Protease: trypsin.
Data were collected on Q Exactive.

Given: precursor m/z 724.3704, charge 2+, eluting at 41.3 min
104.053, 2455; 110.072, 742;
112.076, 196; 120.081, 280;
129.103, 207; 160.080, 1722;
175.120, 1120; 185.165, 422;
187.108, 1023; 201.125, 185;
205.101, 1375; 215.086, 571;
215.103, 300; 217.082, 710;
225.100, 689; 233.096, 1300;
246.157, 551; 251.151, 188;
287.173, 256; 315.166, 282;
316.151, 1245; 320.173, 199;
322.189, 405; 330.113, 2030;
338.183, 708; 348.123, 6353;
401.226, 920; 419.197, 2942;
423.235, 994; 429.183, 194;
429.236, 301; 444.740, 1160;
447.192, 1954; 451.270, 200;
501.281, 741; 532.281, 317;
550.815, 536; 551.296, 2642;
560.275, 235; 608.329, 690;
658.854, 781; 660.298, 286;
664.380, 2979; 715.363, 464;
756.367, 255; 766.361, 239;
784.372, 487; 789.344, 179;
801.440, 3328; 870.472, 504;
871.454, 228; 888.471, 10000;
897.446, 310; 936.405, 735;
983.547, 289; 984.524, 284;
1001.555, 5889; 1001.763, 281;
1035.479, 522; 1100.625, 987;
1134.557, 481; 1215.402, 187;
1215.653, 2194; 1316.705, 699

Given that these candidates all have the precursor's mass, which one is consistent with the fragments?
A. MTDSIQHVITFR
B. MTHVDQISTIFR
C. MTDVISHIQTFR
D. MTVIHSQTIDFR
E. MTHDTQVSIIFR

C; MTDVISHIQTFR.

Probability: 99%
Assigned peaks: {"y_1": 175.12, "y_2": 322.19, "y_3": 423.24, "y_4": 551.30, "y_5": 664.38, "y_6": 801.44, "y_6^2": 401.23, "y_7": 888.47, "y_7^2": 444.74, "y_8": 1001.56, "y_8^2": 501.28, "y_9": 1100.63, "y_9^2": 550.82, "y_10": 1215.65, "y_10^2": 608.33, "y_11": 1316.71, "y_11^2": 658.85, "b_2": 233.10, "b_3": 348.12, "b_4": 447.19, "b_5": 560.28, "b_7": 784.37, "b_8": 897.45, "y_8-18": 983.55, "y_8-17": 984.52, "b_2-18": 215.09, "b_3-18": 330.11, "b_4-18": 429.18, "b_7-18": 766.36, "a_2": 205.10, "a_4": 419.20, "a_5": 532.28, "precursor-18^2": 715.36, "int. DV-28": 187.11, "int. IS": 201.13, "int. DV": 215.10, "int. TD": 217.08, "int. SH": 225.10, "int. HI": 251.15, "int. TDV": 316.15, "int. ISH-18": 320.17, "int. ISH": 338.18, "int. TDVI": 429.24, "int. ISHI": 451.27, "immonium M": 104.05, "immonium H": 110.07, "immonium F": 120.08}
Likely interfering peptide: GSGIVVFESPDDAR, 2+, precursor 724.85. Ions: y_2 246.16, b_4 315.17, y_6 660.30, y_7 789.34, y_8 936.41, y_9 1035.48